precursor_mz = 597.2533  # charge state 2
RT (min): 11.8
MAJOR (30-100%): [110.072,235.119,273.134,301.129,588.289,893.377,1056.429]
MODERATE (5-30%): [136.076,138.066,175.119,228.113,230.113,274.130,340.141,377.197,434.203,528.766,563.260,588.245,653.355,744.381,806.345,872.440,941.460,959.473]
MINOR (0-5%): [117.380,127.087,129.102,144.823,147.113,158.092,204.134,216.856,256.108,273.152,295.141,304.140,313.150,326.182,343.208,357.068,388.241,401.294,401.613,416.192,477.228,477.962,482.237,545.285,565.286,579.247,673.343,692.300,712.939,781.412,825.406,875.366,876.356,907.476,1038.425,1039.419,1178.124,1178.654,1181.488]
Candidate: HYSNEGEAMR
Confidence: 99%
Modified residues: none
Calculated mass: 1192.4931 Da
Precursor error: -0.9 ppm
Explained intensity: 52%
Bond coverage: 6 of 9
Taxon: Phaffia rhodozyma
Neutral mass: 1192.492 Da
Residues whose order the peaks leave open: H1-Y2, G6-E7, A8-M9
Peak identities:
immonium H	110.072
y8	893.377
b2	301.129
a2	273.134
y1	175.119
y5	563.260
prec-H2O++	588.245
y7	806.345
immonium Y	136.076
y3	377.197
y8-NH3	876.356
y6	692.300
y8-H2O	875.366
y9-NH3	1039.419
y1-NH3	158.092
y9-H2O	1038.425

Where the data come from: Material from Phaffia rhodozyma was analysed. Sample conditions: strain: CBS 6938; material: cells; time: 12 h culture; extract: K-ε-GG ubiquitin remnant peptide enrichment. Digestion protease: trypsin. The peptide ions were fragmented by HCD; the mass spectrometer was Q Exactive HF-X.